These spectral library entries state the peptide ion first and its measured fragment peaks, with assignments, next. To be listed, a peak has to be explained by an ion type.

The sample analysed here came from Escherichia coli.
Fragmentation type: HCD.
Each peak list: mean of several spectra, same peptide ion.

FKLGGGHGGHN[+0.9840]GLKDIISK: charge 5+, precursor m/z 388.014
{147.114, 0.841} [y1]
{216.136, 0.242} [y2-H2O]
{234.146, 1.000} [y2]
{276.172, 0.219} [b2]
{316.833, 0.142} [b10³⁺]
{347.231, 0.402} [y3]
{355.175, 0.238} [b11³⁺]
{437.278, 0.405} [y8²⁺]
{460.317, 0.160} [y4]
{516.606, 0.468} [y16³⁺]
{575.343, 0.250} [y5]
{703.438, 0.196} [y6]
ID confidence: 99%

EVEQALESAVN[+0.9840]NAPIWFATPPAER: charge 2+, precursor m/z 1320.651
{185.128, 0.023} [int(AL)]
{200.103, 0.020} [int(QA)]
{201.124, 0.021} [a2]
{211.108, 0.020} [b2-H2O]
{229.118, 0.046} [b2]
{240.097, 0.048} [int(EQ-H2O)]
{243.134, 0.020} [int(LE)]
{258.108, 0.070} [int(EQ)]
{304.161, 0.028} [y2]
{313.186, 0.021} [int(QAL)]
{314.171, 0.023} [int(ALE)]
{340.149, 0.038} [b3-H2O]
{357.176, 0.033} [int(VEQ)]
{358.160, 0.027} [b3]
{428.214, 0.023} [int(VEQA)]
{468.207, 0.048} [b4-H2O]
{472.250, 0.058} [y4]
{486.215, 0.035} [b4]
{539.245, 0.119} [b5-H2O]
{551.294, 0.019} [y5-H2O]
{552.278, 0.055} [y5-NH3]
{557.257, 0.130} [b5]
{569.304, 1.000} [y5]
{652.331, 0.044} [b6-H2O]
{653.324, 0.034} [b6-H2O M+1]
{741.389, 0.160} [y7]
{781.377, 0.031} [b7-H2O]
{799.382, 0.058} [b7]
{868.406, 0.025} [b8-H2O]
{886.415, 0.031} [b8]
{888.456, 0.150} [y8]
{939.445, 0.049} [b9-H2O]
{957.450, 0.060} [b9]
{1056.518, 0.045} [b10]
{1074.535, 0.131} [y9]
{1284.672, 0.218} [y11]
{1338.611, 0.022} [b13-H2O]
{1355.712, 0.107} [y12]
{1469.754, 0.122} [y13]
{1567.760, 0.034} [y14-NH3]
{1584.780, 0.282} [y14]
{1683.848, 0.153} [y15]
{1754.885, 0.088} [y16]
{1755.912, 0.059} [y16 M+1]
{1756.889, 0.023} [y16 M+2]
{1841.922, 0.120} [y17]
{2084.049, 0.032} [y19]
{2155.081, 0.012} [y20]
ID confidence: 95%